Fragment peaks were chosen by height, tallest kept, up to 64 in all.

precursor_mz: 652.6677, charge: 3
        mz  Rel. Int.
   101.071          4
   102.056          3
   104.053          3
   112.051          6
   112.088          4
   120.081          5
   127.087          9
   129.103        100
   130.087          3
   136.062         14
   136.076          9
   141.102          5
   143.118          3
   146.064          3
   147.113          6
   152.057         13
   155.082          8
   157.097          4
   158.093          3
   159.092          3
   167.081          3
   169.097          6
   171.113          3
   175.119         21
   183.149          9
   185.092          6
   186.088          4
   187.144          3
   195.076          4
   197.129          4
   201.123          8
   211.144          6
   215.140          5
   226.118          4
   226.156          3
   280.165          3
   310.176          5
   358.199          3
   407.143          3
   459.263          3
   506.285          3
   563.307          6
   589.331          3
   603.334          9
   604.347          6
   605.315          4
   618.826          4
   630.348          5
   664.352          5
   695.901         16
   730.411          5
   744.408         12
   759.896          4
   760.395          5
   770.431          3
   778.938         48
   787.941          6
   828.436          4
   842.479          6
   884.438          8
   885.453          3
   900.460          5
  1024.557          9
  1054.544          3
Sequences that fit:
1. [+42.0106]-MKPS[+79.9663]PIRPVAGPGSGVQR - 90%
Modified residues: acetylation on the N-terminus and phosphorylation on S4
Elemental formula: C81H139N26O26PS
Calculated mass: 1954.9812 Da
Intensity explained: 25%
Cleavages seen: 5 of 17
Protein match: Uncharacterized protein (NCU16676, U9WGV9)
Observed mass: 1954.981 Da
Residues whose order the peaks leave open: M1-S4, P5-R7, P8-V9, A10-S14, G15-Q17
Assignments:
  778.94 y_16-H3PO4²⁺
  175.12 y_1
  695.90 y_14²⁺
  1024.56 y_11
  730.41 y_15-H3PO4²⁺
  828.44 y_9
  101.07 imm Q
  226.12 internal-AGP
  112.09 imm R-NH3
  104.05 imm M
  146.06 a_1
  158.09 y_1-NH3
  459.26 y_4

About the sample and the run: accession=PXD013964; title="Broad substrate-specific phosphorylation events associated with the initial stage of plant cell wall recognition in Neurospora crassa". Origin (species): Neurospora crassa. Conditions of this sample: strain: FGSC 2489; genotype: wild type; medium: Vogel's salts, pre-grown on 2% sucrose; treatment: D-galacturonic acid + L-rhamnose; dose: 1 mM each; time: 2 minute; extract: IMAC phosphopeptide enrichment. Peptides were generated by digestion with trypsin. Spectrometer: Q Exactive.